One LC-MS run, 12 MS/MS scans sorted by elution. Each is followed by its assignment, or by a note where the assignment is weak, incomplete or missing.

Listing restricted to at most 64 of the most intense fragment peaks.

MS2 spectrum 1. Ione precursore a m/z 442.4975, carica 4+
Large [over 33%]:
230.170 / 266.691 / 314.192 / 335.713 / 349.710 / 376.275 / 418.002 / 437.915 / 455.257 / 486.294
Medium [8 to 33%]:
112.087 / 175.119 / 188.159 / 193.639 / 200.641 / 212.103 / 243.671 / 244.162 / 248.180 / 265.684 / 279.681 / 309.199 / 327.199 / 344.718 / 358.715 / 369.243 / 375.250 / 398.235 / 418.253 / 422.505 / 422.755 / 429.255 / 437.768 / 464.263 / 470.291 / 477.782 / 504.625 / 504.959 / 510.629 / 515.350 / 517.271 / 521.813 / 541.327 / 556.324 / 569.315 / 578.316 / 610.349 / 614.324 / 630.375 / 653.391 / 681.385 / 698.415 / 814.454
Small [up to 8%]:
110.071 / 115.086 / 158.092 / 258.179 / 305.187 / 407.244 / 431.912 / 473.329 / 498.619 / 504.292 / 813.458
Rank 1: [TMT6plex]-RTAS[Phospho]APNLDRK[TMT6plex]
Probability correct: 99%
Could also be: none
Chemical formula: C66[13C]8H130N21[15N]2O24P; Order not fixed by the main ion series: N7-D9
Peak identities:
376.275: y1
266.691: y2^2
437.768: y5^2
486.294: y6^2
521.813: y7^2
193.639: b1^2
244.162: b2^2
279.681: b3^2
515.350: y2-17
258.179: y2-17^2
630.375: y3-17
429.255: y5-17^2
477.782: y6-17^2
556.324: y8-98^2
470.291: b2-17
541.327: b3-17
314.192: b4-98^2
698.415: b5-98
349.710: b5-98^2
398.235: b6-98^2
455.257: b7-98^2
569.315: b9-98^2
418.002: parent-98^4
212.103: internal-PN
112.087: R-17 immonium
230.170: intact tag
418.253: parent-98^4 isotope

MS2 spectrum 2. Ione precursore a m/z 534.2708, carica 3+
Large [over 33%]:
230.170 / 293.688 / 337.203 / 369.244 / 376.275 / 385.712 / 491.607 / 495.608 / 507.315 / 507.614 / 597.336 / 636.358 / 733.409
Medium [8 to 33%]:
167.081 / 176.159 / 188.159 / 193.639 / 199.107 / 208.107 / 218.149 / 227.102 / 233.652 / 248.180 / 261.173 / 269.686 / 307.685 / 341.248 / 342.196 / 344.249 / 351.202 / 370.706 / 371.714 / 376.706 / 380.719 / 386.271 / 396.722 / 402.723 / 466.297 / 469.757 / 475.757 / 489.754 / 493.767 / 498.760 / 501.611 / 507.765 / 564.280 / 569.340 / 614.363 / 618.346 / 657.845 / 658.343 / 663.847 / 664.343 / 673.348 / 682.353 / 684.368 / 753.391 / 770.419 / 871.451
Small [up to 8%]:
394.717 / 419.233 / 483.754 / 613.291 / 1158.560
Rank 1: [TMT6plex]-RPMSS[Phospho]PEMK[TMT6plex]
Probability correct: 90%
Could also be: [TMT6plex]-RPMS[Phospho]SPEMK[TMT6plex], probability 5%
Chemical formula: C59[13C]8H116N15[15N]2O21PS2; Order not fixed by the main ion series: P2-M3
Peak identities for the first candidate:
376.275: y1
507.315: y2
636.358: y3
733.409: y4
386.271: b1
193.639: b1^2
614.363: b3
307.685: b3^2
351.202: b4^2
618.346: y3-18
466.297: b2-17
233.652: b2-17^2
597.336: b3-17
684.368: b4-17
342.196: b4-18^2
770.419: b5-98
385.712: b5-98^2
498.760: b7-98^2
564.280: b8-98^2
501.611: parent-98^3
230.170: intact tag

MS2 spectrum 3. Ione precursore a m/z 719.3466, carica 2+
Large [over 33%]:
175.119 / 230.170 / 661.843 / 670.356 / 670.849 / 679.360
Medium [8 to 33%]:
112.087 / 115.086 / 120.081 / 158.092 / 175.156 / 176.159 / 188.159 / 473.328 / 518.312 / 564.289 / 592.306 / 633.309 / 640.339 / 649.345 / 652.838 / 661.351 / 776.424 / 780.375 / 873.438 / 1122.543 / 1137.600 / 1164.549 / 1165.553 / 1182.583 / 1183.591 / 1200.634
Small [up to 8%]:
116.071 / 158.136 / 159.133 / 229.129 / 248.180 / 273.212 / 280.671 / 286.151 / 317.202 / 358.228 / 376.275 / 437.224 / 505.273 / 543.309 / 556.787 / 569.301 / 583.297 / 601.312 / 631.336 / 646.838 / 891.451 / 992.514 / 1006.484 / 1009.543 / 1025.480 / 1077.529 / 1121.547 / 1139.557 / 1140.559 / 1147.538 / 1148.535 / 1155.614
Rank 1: [TMT6plex]-SSRFS[Phospho]GGFGAR
Probability correct: 99%
Could also be: none
Chemical formula: C56[13C]4H94N18[15N]O20P; Order not fixed by the main ion series: S2-S5, G6-A10
Peak identities:
175.119: y1
564.289: y6
317.202: b1
158.092: y1-17
229.129: y2-17
286.151: y3-17
633.309: y7-98
780.375: y8-98
543.309: b3-17
776.424: b5-98
583.297: b10-98^2
670.356: parent-98^2
112.087: R-17 immonium
120.081: F immonium
230.170: intact tag

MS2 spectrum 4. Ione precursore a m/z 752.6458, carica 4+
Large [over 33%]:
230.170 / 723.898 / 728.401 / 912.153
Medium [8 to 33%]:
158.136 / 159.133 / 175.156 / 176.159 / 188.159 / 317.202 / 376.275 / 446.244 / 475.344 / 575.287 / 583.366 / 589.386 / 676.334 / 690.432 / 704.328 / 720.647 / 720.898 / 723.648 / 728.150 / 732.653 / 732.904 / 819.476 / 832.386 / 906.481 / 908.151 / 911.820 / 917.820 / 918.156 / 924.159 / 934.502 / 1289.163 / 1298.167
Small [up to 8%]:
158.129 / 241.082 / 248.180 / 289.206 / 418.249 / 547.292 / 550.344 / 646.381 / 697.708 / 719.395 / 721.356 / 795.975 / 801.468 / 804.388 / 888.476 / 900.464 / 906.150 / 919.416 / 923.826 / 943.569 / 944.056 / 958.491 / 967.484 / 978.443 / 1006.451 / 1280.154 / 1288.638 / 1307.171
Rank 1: [TMT6plex]-SEEEQSSSS[Phospho]VK[TMT6plex]K[TMT6plex]DETNVK[TMT6plex]
Probability correct: 50%
Could also be: [TMT6plex]-SEEEQSSS[Phospho]SVK[TMT6plex]K[TMT6plex]DETNVK[TMT6plex], probability 40%; [TMT6plex]-SEEEQSS[Phospho]SSVK[TMT6plex]K[TMT6plex]DETNVK[TMT6plex], probability 5%
Peak identities for the first candidate:
376.275: y1
475.344: y2
589.386: y3
690.432: y4
819.476: y5
934.502: y6
646.381: y7^2
550.344: y8^3
583.366: y9^3
317.202: b1
446.244: b2
575.287: b3
704.328: b4
832.386: b5
919.416: b6
1006.451: b7
801.468: y5-18
289.206: a1
418.249: a2
547.292: a3
676.334: a4
804.388: a5
728.150: parent-98^4
230.170: intact tag
728.401: parent-98^4 isotope

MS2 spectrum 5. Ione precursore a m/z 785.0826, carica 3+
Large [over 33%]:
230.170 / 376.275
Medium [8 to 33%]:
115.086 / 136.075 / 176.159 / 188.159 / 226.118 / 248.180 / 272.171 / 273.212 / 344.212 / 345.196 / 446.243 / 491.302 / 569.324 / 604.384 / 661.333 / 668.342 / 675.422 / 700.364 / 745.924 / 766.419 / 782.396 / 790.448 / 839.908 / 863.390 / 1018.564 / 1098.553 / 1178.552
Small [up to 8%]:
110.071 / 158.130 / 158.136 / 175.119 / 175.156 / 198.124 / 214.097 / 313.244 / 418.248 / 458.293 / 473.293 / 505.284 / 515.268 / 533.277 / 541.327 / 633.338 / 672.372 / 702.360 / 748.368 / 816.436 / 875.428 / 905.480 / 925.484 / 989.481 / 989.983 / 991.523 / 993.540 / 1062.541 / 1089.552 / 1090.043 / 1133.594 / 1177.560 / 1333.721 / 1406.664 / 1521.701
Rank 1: [TMT6plex]-DTSQSDK[TMT6plex]DLDDALDK[TMT6plex]
Probability correct: 99%
Could also be: none
Chemical formula: C90[13C]12H168N21[15N]3O38; Order not fixed by the main ion series: none
Peak identities:
376.275: y1
491.302: y2
604.384: y3
675.422: y4
790.448: y5
905.480: y6
1018.564: y7
1133.594: y8
745.924: y9^2
345.196: b1
446.243: b2
533.277: b3
661.333: b4
748.368: b5
863.390: b6
668.342: b8^2
782.396: b10^2
839.908: b11^2
875.428: b12^2
989.481: b14^2
473.293: y2-18
515.268: b3-18
418.248: a2
505.284: a3
633.338: a4
230.170: intact tag
989.983: b14^2 isotope

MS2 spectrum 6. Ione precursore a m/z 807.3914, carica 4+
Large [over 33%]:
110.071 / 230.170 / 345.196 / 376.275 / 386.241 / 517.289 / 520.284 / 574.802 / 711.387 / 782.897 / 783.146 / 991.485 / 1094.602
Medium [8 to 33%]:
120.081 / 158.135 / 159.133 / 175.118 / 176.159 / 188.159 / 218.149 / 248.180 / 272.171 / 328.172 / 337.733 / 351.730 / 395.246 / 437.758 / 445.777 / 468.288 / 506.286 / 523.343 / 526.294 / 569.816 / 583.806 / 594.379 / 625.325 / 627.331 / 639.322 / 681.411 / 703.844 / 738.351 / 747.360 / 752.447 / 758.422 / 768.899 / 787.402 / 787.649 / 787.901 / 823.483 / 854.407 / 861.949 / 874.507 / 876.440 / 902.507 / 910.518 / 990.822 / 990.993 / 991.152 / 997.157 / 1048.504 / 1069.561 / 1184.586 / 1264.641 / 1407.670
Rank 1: [TMT6plex]-DK[TMT6plex]S[Phospho]FDDEESVDGNRPSSAASAFK[TMT6plex]
Probability correct: 99%
Could also be: none
Chemical formula: C126[13C]12H216N32[15N]3O51P; Order not fixed by the main ion series: S3-D5, S9-V10, G12-R14, P15-S16
Peak identities:
376.275: y1
523.343: y2
594.379: y3
681.411: y4
752.447: y5
823.483: y6
910.518: y7
1094.602: y9
711.387: y12^2
768.899: y13^2
861.949: y15^2
990.993: y17^2
1048.504: y18^2
345.196: b1
351.730: b2^2
386.241: b3-98^2
517.289: b5-98^2
574.802: b6-98^2
639.322: b7-98^2
703.844: b8-98^2
747.360: b9-98^2
854.407: b11-98^2
782.897: parent-98^4
328.172: internal-GNR
120.081: F immonium
230.170: intact tag
783.146: parent-98^4 isotope

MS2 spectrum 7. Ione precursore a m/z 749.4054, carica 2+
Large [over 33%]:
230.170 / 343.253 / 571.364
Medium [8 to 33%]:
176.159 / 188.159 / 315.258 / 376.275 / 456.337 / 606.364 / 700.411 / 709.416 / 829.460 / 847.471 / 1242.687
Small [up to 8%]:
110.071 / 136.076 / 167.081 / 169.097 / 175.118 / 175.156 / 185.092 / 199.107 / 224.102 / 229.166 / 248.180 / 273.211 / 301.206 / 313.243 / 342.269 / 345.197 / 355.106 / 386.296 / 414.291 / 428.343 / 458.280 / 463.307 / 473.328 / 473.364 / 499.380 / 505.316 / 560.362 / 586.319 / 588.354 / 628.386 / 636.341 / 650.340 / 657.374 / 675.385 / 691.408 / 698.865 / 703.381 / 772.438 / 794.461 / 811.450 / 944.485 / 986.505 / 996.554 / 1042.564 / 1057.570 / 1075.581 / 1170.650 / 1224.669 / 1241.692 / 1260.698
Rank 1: [TMT6plex]-LLDGPS[Phospho]TEK[TMT6plex]
Probability correct: 98%
Could also be: none
Chemical formula: C57[13C]8H111N12[15N]2O23P; Order not fixed by the main ion series: P5-S6
Peak identities:
376.275: y1
505.316: y2
606.364: y3
343.253: b1
456.337: b2
571.364: b3
628.386: b4
588.354: y3-18
675.385: y4-98
772.438: y5-98
829.460: y6-98
944.485: y7-98
1057.570: y8-98
794.461: b6-98
315.258: a1
428.343: a2
700.411: parent-98^2
230.170: intact tag

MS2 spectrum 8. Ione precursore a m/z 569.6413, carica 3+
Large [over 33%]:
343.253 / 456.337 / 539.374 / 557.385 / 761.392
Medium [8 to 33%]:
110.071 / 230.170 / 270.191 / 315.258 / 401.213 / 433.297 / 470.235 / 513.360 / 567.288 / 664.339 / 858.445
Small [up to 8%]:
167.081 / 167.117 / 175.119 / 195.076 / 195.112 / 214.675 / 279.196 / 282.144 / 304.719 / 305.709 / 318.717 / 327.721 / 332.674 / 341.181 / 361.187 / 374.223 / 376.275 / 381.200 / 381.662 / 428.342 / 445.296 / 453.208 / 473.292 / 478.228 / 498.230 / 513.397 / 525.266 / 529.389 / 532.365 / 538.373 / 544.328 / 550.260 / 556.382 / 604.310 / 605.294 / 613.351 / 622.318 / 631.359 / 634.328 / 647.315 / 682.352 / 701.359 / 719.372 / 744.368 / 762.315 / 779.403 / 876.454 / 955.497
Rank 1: [TMT6plex]-LITPPPPPPS[Phospho]PER
Probability correct: 99%
Could also be: none
Chemical formula: C73[13C]4H125N17[15N]O23P; Order not fixed by the main ion series: P8-S10, P11-E12
Peak identities:
175.119: y1
401.213: y3
762.315: y6
381.662: y6^2
343.253: b1
456.337: b2
557.385: b3
470.235: y4-98
567.288: y5-98
664.339: y6-98
332.674: y6-98^2
761.392: y7-98
381.200: y7-98^2
858.445: y8-98
955.497: y9-98
539.374: b3-18
315.258: a1
428.342: a2
529.389: a3
167.117: internal-PP-28
195.112: internal-PP
230.170: intact tag

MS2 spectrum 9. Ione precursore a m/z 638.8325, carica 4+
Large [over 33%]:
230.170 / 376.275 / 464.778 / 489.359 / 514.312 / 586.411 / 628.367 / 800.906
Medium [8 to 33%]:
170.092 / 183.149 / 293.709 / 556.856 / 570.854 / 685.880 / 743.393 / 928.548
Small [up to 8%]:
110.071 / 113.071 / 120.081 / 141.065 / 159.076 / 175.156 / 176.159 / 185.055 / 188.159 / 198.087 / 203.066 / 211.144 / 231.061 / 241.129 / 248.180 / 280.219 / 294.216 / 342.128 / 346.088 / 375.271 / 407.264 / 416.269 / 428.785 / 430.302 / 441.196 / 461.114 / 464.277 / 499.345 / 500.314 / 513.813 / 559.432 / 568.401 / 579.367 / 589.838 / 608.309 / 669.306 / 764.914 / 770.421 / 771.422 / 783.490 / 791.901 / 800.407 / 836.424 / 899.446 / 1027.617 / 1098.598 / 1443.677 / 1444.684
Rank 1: [TMT6plex]-K[TMT6plex]PEDVLDDDDAGS[Phospho]APLK[TMT6plex]
Probability correct: 99%
Could also be: none
Chemical formula: C99[13C]12H182N22[15N]3O40P; Order not fixed by the main ion series: P2-E3, G12-A14
Peak identities:
376.275: y1
489.359: y2
586.411: y3
293.709: y3^2
294.216: b1^2
407.264: b3^2
928.548: b4
464.778: b4^2
1027.617: b5
514.312: b5^2
570.854: b6^2
628.367: b7^2
685.880: b8^2
743.393: b9^2
800.906: b10^2
836.424: b11^2
568.401: y3-18
783.490: y6-98
791.901: b10-18^2
899.446: b13-98^2
559.432: a1
183.149: internal-PL-28
203.066: internal-DD-28
211.144: internal-PL
231.061: internal-DD
342.128: internal-PED
346.088: internal-DDD
441.196: internal-PEDV
461.114: internal-DDDD
669.306: internal-PEDVLD
230.170: intact tag

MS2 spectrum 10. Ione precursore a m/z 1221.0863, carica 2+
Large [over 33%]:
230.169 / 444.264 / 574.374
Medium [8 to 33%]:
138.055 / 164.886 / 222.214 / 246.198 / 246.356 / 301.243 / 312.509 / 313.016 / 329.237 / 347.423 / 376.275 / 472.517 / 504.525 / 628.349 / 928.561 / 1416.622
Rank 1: [TMT6plex]-VDPSLMEDS[Phospho]DDGPSLPTK[TMT6plex]
Probability correct: 85%
Could also be: [TMT6plex]-VDPS[Phospho]LMEDSDDGPSLPTK[TMT6plex], probability 5%
Chemical formula: C95[13C]8H168N21[15N]2O40PS; Order not fixed by the main ion series: P3-S4, L5-D11, G12-L15, P16-T17
Peak identities for the first candidate:
376.275: y1
574.374: y3
928.561: y7
329.237: b1
444.264: b2
628.349: b4
301.243: a1
230.169: intact tag

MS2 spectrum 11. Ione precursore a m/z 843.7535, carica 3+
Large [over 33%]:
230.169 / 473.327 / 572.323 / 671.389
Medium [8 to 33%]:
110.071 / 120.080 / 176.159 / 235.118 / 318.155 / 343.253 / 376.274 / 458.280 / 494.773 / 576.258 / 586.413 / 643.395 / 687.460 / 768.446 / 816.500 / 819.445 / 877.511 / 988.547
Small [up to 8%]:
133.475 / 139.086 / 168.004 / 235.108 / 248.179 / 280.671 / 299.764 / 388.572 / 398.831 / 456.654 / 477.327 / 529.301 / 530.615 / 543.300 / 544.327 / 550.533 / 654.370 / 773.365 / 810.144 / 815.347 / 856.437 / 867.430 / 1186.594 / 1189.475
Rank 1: [TMT6plex]-LDNVPHT[Phospho]PSS[Phospho]YIETLPK[TMT6plex]
Probability correct: 40%
Could also be: [TMT6plex]-LDNVPHT[Phospho]PSSY[Phospho]IETLPK[TMT6plex], probability 35%; [TMT6plex]-LDNVPHT[Phospho]PS[Phospho]SYIETLPK[TMT6plex], probability 25%
Peak identities for the first candidate:
376.274: y1
473.327: y2
586.413: y3
687.460: y4
816.500: y5
343.253: b1
458.280: b2
572.323: b3
671.389: b4
768.446: b5
654.370: b4-17
988.547: b7-98
494.773: b7-98^2
543.300: b8-98^2
544.327: a3
643.395: a4
235.118: internal-PH
110.071: H immonium
230.169: intact tag

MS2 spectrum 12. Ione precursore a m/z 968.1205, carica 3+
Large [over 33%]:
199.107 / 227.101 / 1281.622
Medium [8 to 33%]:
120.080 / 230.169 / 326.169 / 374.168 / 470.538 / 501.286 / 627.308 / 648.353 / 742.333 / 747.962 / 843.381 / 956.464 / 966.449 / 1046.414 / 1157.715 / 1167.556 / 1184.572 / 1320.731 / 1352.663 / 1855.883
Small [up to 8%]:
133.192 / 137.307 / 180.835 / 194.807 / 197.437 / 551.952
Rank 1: [TMT6plex]-TS[Phospho]TFC[Carbamidomethyl]GTPEFLAPEVLTDTSYTR
Probability correct: 35%
Could also be: [TMT6plex]-TST[Phospho]FC[Carbamidomethyl]GTPEFLAPEVLTDTSYTR, probability 30%; [TMT6plex]-T[Phospho]STFC[Carbamidomethyl]GTPEFLAPEVLTDTSYTR, probability 20%
Peak identities for the first candidate:
627.308: y5
742.333: y6
843.381: y7
956.464: y8
1184.572: y10
1281.622: y11
1352.663: y12
1167.556: y10-17
501.286: b3-98
648.353: b4-98
966.449: b7-98
1046.414: b7-18
199.107: internal-TP
227.101: internal-PE
326.169: internal-PEV
374.168: internal-PEF
120.080: F immonium
230.169: intact tag

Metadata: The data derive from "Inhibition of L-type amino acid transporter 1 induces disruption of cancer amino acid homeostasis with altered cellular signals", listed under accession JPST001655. The sample originates from Homo sapiens. Sample details: material: biliary tract cancer cells; strain: KKU-100; time: 30 min; extract: Fe(III)-IMAC phosphopeptide enrichment. Digestion: trypsin. Mass spectrometer: Q Exactive.